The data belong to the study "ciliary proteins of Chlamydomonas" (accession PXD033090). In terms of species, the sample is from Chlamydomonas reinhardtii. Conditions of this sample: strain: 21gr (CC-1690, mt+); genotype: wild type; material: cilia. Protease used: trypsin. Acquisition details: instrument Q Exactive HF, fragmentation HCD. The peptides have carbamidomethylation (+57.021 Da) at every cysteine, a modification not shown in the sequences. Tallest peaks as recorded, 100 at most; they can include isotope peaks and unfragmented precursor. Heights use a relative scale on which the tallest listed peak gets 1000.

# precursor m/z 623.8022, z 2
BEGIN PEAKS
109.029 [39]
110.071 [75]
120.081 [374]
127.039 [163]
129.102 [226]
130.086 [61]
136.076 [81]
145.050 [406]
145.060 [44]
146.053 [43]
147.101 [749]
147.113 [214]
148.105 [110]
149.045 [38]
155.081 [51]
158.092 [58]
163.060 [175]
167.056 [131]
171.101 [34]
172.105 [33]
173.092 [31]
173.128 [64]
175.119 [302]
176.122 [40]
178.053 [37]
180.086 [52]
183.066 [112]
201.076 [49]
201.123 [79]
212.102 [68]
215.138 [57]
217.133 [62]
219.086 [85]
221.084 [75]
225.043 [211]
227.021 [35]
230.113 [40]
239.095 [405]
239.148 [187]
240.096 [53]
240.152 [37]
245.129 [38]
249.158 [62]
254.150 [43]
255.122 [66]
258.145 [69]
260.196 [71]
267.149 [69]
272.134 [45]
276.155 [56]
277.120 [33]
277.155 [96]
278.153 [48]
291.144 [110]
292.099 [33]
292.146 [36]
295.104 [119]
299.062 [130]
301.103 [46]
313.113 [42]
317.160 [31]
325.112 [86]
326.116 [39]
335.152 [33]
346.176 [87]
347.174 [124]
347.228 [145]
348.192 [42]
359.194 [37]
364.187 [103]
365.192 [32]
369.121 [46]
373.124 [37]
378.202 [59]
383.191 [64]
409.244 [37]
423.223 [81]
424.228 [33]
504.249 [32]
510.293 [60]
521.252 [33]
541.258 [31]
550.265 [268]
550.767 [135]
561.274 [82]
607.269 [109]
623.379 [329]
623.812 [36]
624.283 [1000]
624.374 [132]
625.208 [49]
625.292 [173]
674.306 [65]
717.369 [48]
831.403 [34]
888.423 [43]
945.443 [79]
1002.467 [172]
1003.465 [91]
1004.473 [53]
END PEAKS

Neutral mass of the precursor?
First m/z − 1.00728, then × 2: 1245.590 Da.

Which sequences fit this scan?
FPGGGGGGVGGSGQR
Assignment confidence: 0.99

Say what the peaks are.
120.081 is immonium F | 158.092 is y1-NH3 | 175.119 is y1 | 176.122 is y1 13C | 217.133 is a2 | 245.129 is b2 | 504.249 is y5 | 541.258 is y14-H2O(2+) | 550.265 is y14(2+) | 550.767 is y14(2+) 13C | 561.274 is y6 | 717.369 is y8 | 831.403 is y10 | 888.423 is y11 | 945.443 is y12 | 1002.467 is y13 | 1003.465 is y13 13C | 1004.473 is y13 13C2

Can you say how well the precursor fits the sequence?
Calculated m/z: 623.7998; error: +3.8 ppm.